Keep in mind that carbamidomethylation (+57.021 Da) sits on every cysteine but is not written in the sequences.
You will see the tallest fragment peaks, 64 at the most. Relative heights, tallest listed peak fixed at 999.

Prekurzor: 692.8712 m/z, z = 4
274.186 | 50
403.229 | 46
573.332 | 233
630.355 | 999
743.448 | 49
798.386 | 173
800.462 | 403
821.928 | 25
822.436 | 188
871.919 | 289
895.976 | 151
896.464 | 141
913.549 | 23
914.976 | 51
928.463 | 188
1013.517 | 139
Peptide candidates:
#1 YKLVDDYAQREVDFLLGIGGIEVR, probability 0.90
PTMs: none
Calculated monoisotopic mass: 2767.4545 Da
Cleavages seen: 9 of 23
Assignments: {"274.186": "y2", "403.229": "y3", "573.332": "y5", "630.355": "y6", "743.448": "y7", "798.386": "b13^2", "800.462": "y8", "871.919": "b14^2", "913.549": "y9", "928.463": "b15^2", "1013.517": "b17^2"}

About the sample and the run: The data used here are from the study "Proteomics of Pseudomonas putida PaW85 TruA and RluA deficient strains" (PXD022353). In terms of species, the sample is from Pseudomonas putida KT2440. Sample conditions: strain: PaW85 (KT2440 isogenic); material: whole cells; genotype: wild type; medium: M9 glucose + casamino acids; time: mid-log phase. Proteins were proteolysed with trypsin. Measurements were performed with LTQ Orbitrap XL as the instrument.